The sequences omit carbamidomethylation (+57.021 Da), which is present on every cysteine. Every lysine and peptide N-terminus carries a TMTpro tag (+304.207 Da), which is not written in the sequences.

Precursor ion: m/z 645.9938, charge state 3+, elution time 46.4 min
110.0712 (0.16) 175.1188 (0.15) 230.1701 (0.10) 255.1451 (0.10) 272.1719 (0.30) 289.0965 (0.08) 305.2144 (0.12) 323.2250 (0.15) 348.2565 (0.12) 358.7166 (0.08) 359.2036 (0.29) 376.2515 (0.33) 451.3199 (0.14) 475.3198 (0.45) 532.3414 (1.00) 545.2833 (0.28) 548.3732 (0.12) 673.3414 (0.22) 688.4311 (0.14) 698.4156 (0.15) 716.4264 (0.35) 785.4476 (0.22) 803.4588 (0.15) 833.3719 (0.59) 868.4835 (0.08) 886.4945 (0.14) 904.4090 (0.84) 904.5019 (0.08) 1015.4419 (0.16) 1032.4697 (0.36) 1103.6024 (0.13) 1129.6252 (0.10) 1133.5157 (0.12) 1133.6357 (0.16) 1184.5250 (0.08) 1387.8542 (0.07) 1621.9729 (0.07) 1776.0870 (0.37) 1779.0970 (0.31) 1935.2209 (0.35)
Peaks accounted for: y1 +R (175.1188) | y2 +P (272.1719) | y3 +S (359.2036) | y4 +W (545.2833) | y5 +Q (673.3414) | y6 +C (833.3719) | y7 +A (904.4090) | y8 +Q (1032.4697) | y9 +T (1133.5157) | b1 +A (376.2515) | b2 +V (475.3198) | b3 +G (532.3414) | b5 +PS (716.4264) | b6 +S (803.4588) | b7 +T (904.5019) | b9 +QA (1103.6024) | y2-NH3 (255.1451) | y8-NH3 (1015.4419) | b5-H2O (698.4156) | b6-H2O (785.4476) | b7-H2O (886.4945) | a1 (348.2565) | a5 (688.4311) | int. CQ (289.0965) | cleaved tag (305.2144)
Best candidate: AVGPSSTQACQWSPR (firm)
PTMs: only the fixed ones
Chemical formula: C76[13C]7H131N23[15N]2O26S
Calculated mass: 1934.9593 Da
Mass error: +0.1 ppm
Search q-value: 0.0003
Source protein: Cytoplasmic FMR1-interacting protein (Cyfip2, A0A0G2JT63)
Position in protein: 550-564
Neutral mass: 1934.960 Da
Order not shown by the fragments: P4-S5

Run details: Derived from Rattus norvegicus. Experimental condition: material: hippocampus; time: aged (70 weeks old at start); tmt mix: ethanol gavage and water gavage rats; fraction: 2. Proteins were digested with trypsin. Run on Q Exactive HF.